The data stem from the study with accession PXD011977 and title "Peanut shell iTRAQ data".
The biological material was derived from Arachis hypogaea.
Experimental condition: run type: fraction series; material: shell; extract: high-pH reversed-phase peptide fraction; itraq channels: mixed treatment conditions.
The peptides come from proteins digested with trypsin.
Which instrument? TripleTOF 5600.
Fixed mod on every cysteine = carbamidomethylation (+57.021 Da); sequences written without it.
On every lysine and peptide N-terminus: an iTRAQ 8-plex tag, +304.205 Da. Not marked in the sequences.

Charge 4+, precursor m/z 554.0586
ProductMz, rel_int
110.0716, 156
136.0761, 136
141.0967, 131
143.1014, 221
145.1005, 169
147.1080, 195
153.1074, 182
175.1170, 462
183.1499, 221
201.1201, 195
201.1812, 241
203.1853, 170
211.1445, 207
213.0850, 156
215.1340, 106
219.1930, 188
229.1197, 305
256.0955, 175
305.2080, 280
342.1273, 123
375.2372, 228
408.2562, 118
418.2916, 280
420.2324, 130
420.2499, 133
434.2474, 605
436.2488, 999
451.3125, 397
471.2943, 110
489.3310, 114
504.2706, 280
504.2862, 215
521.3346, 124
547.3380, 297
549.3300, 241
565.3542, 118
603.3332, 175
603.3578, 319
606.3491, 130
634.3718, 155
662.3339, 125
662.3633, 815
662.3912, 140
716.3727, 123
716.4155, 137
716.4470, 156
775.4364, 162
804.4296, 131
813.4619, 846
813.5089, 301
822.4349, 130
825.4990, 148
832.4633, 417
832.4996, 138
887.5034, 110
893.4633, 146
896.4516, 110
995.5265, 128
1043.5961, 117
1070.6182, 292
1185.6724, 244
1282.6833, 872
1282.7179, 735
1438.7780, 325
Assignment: EIDIGVPDEVGRLEVLR
Match probability: 99%
Chemical formula: C90[13C]7H165N26[15N]O31; Theoretical neutral mass: 2212.2370 Da; Mass error: -14.3 ppm; Matched intensity: 32%; Order not fixed by the main ion series: V10-L16
Interpreted peaks:
y1	175.12
whole tag	305.21
PDE internal	342.13
b1	434.25
y8^2	471.29
b2	547.34
a3	634.37
b3	662.36
b4	775.44
y7-17	825.50
b5	832.46
y9	1070.62
y10	1185.67
y11	1282.72
y13	1438.78